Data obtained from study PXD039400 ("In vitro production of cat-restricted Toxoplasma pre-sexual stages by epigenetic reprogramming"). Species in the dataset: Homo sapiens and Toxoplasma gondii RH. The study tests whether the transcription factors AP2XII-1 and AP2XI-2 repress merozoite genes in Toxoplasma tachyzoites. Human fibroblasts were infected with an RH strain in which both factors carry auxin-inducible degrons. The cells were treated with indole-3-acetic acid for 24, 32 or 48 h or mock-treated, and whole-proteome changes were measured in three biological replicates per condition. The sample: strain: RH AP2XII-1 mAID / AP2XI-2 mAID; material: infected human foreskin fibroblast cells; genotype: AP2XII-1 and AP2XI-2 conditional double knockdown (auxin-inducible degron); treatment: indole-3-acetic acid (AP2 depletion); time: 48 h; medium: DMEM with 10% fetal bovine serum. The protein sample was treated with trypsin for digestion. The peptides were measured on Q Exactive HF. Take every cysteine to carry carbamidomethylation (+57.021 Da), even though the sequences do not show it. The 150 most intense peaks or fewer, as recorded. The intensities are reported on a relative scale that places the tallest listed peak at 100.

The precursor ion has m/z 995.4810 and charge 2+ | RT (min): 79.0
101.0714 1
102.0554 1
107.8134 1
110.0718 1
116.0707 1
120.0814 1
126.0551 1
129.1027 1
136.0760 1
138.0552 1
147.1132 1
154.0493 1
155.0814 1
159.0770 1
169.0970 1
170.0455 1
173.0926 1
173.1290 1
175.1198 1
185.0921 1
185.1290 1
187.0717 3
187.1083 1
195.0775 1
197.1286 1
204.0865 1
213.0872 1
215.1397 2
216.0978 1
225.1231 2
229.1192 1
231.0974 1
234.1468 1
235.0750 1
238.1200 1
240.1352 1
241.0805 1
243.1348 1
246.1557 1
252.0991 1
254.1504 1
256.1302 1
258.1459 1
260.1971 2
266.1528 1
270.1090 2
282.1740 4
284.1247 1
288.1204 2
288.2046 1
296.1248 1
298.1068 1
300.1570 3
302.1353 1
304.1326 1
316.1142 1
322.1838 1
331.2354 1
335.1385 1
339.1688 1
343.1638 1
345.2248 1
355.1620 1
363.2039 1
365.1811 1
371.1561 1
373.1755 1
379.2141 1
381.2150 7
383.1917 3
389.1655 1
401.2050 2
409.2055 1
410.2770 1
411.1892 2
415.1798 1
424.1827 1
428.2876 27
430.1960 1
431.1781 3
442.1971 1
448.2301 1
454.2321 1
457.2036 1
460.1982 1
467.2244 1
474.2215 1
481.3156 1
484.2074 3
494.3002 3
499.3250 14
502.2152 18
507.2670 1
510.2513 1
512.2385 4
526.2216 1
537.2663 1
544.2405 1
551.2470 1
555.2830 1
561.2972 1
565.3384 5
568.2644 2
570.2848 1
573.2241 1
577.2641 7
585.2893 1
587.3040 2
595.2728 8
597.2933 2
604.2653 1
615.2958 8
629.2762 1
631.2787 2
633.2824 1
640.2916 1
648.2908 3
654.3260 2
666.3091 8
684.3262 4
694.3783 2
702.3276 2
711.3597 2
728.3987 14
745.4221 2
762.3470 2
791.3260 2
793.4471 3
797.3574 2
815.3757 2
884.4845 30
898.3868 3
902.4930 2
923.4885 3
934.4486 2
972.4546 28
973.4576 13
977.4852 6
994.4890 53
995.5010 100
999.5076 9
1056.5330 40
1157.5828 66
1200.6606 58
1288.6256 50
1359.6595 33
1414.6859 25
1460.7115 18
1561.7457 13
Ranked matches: {"ELGETTAMTGDGVNDAPALK": "high"}
Modifications: none; Formula: C82H136N22O33S; Precursor mass error: +5.7 ppm; Share of listed intensity explained: 44%; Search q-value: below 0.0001; Observed mass: 1988.947 Da; Order not fixed by the main ion series: E1-L2, G12-V13, N14-D15
What each peak is: 1157.5828: y12+, 1288.6256: y13+, 1056.5330: y11+, 1359.6595: y14+, 884.4845: y9+, 428.2876: y4+, 1460.7115: y15+, 499.3250: y5+, 728.3987: y7+, 1561.7457: y16+, 999.5076: y10+, 684.3262: b7-H2O+, 512.2385: b5-H2O+, 300.1570: b3+, 187.0717: int GE, 215.1397: a2+, 702.3276: b7+, 411.1892: b4-H2O+, 288.1204: int GET, 270.1090: int GET-H2O, 225.1231: b2-H2O+, 401.2050: int LGET, 260.1971: y2+, 243.1348: b2+, 410.2770: y4-H2O+, 169.0970: int AP, 147.1132: y1+, 570.2848: y12-H2O++, 129.1027: y1-H2O+, 331.2354: y3+, 355.1620: int DAPA, 213.0872: int ET-H2O, 284.1247: int DAP, 240.1352: int APA, 231.0974: int ET, 389.1655: int GETT, 159.0770: int TG, 102.0554: a1+, 173.0926: int TA, 304.1326: int TAM, 185.1290: int AL, 155.0814: int TA-H2O
Likely co-fragmented peptide: SM(ox)ENGQQPTGSLALTDAVR [z=2] - 175.1198: y1+, 235.0750: b2+, 345.2248: y3+, 561.2972: y5+, 745.4221: y7+, 1200.6606: y12+